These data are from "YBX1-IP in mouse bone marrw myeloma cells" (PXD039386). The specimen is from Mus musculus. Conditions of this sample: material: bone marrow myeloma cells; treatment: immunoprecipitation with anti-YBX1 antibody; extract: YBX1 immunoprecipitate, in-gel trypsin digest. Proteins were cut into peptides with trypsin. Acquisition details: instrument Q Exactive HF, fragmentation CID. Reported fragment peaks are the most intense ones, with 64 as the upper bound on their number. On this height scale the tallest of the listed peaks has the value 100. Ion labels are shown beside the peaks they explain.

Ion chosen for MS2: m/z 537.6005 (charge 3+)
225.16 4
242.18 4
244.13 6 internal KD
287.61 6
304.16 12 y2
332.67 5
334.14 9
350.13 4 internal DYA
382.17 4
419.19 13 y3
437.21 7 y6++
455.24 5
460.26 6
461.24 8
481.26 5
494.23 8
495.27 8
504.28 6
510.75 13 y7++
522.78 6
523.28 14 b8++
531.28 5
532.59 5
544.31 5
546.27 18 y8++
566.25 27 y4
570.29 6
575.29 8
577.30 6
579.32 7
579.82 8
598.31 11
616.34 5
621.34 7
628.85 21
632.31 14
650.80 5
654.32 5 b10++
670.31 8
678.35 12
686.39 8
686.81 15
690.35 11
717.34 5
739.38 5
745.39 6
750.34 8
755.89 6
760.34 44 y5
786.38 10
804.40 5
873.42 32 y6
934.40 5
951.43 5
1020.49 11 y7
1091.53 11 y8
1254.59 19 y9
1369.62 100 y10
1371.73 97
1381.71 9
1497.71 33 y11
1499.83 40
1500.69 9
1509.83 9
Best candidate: LKDYAFIH[Carbamidomethyl]FDER
Estimated confidence: highly likely
Modifications: carbamidomethylation on H8 | Molecular formula: C75H107N19O21 | Mass error: -5.7 ppm | Intensity explained: 44% | Cleavages seen: 10 of 11 | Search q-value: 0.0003 | Species: Mus musculus | Neutral mass: 1609.780 Da